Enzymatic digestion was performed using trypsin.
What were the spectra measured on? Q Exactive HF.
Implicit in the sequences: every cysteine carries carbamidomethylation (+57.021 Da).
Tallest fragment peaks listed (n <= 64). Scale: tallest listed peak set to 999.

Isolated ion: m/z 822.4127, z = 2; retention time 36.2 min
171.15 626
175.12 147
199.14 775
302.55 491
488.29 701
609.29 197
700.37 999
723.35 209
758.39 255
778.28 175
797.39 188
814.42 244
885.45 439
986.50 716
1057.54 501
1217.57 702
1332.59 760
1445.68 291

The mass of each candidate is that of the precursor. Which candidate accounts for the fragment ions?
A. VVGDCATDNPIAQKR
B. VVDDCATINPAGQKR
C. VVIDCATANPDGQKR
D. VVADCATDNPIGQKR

Option C.

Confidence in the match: almost certain, 99%
Fragment annotation: 700.37 y6, 199.14 b2, 1332.59 y12, 986.50 y9, 1217.57 y11, 488.29 y4, 171.15 a2, 1057.54 y10, 885.45 y8, 1445.68 y13, 814.42 y7, 723.35 y13^2, 609.29 y11^2, 797.39 y7-NH3, 175.12 y1